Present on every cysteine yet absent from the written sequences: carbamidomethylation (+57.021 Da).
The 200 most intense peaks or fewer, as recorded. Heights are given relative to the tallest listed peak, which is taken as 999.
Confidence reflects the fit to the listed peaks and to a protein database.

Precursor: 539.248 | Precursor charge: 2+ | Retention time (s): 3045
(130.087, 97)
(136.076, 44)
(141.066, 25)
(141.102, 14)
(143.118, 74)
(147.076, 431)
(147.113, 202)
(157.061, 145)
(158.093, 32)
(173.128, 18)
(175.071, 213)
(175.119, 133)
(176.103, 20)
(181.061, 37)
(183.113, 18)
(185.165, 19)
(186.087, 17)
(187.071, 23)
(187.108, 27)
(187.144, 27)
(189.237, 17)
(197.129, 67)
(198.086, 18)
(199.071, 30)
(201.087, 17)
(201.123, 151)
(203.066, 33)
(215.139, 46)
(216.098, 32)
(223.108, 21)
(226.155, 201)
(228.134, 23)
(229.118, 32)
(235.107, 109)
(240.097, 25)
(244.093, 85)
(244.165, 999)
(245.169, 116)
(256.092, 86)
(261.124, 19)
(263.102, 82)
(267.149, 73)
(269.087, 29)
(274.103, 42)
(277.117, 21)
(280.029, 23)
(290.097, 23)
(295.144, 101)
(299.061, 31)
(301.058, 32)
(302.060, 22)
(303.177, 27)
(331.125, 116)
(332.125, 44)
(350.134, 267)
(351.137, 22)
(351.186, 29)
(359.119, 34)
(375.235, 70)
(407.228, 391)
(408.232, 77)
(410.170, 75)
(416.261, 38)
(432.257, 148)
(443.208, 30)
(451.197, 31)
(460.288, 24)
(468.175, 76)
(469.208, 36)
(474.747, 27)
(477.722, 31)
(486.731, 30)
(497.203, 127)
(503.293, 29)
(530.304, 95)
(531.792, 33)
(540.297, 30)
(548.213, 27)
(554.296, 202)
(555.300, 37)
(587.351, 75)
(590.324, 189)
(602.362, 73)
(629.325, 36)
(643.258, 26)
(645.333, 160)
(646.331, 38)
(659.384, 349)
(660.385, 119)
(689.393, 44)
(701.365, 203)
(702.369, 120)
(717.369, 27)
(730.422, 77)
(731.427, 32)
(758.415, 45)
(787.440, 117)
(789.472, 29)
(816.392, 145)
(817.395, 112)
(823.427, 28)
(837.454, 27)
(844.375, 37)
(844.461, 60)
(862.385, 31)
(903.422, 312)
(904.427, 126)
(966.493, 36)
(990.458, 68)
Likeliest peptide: SSSDFFYPK
Confidence in the match: 99%
Elemental formula: C51H68N10O16
Calculated mass: 1076.4815 Da
Intensity explained: 59%
Bonds covered: 8 of 8
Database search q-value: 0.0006
From protein: Actin-binding LIM protein 1 (Ablim1, Q8K4G5)
Location: 354-362
Species: Mus musculus
Explained peaks: 147.11 -> y1 | 244.17 -> y2 | 407.23 -> y3 | 554.30 -> y4 | 701.37 -> y5 | 351.19 -> y5++ | 816.39 -> y6 | 903.42 -> y7 | 990.46 -> y8 | 175.07 -> b2 | 130.09 -> y1-NH3 | 226.16 -> y2-H2O | 443.21 -> y7-H2O++ | 486.73 -> y8-H2O++ | 157.06 -> b2-H2O | 244.09 -> b3-H2O | 359.12 -> b4-H2O | 147.08 -> a2 | 203.07 -> int. SD | 235.11 -> int. DF-CO | 261.12 -> int. YP | 263.10 -> int. DF | 267.15 -> int. FF-CO | 290.10 -> int. SSD | 295.14 -> int. FF | 332.13 -> int. SDF-H2O | 350.13 -> int. SDF | 410.17 -> int. DFF | 497.20 -> int. SDFF | 136.08 -> Imm-Y | 245.17 -> y2 isotope | 351.14 -> int. SDF isotope | 408.23 -> y3 isotope | 555.30 -> y4 isotope | 702.37 -> y5 isotope | 817.40 -> y6 isotope | 904.43 -> y7 isotope
Likely co-fragmented peptide: QLDEKEALVSQLSR (3+, m/z 539.29): 175.12 -> y1 | 375.24 -> y3 | 503.29 -> y4 | 590.32 -> y5 | 689.39 -> y6

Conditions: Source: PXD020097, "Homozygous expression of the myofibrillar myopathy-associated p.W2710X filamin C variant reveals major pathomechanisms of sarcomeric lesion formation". The sample material stems from Mus musculus. Sample conditions: material: soleus muscle fiber sarcoplasm, laser-microdissected; extract: tryptic digest. The protease used was trypsin. These spectra were measured on Q Exactive.